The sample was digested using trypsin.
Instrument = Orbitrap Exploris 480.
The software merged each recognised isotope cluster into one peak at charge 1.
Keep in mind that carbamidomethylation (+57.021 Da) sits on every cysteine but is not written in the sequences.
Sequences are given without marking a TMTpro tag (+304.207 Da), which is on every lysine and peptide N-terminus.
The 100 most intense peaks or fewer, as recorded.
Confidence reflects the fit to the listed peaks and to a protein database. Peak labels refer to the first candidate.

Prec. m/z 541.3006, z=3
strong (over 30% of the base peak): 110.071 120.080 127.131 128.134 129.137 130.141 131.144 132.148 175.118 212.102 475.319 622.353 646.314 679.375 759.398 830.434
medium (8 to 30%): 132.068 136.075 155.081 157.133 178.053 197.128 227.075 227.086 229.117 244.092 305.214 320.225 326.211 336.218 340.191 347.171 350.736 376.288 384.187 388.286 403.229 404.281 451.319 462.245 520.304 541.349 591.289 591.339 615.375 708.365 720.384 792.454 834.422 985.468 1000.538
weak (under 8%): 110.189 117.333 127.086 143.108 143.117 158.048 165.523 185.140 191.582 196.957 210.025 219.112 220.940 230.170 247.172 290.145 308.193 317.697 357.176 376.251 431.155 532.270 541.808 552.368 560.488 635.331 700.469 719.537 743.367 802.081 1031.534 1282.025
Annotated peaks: 127.13: reporter | 128.13: reporter | 129.14: reporter | 130.14: reporter | 131.14: reporter | 132.15: reporter | 175.12: y1 | 290.15: y2 | 305.21: cleaved tag | 357.18: internal LNE | 376.29: a1 | 403.23: y3 | 404.28: b1 | 475.32: b2 | 532.27: y4 | 615.38: b4-CH4SO | 622.35: b3 | 646.31: y5 | 679.38: b4 | 759.40: y6 | 792.45: b5 | 830.43: y7 | 1000.54: y9
ID: VAM[Oxidation]GLALNEIDR
Posterior probability: 0.99
Backbone bonds with an ion: 11 of 11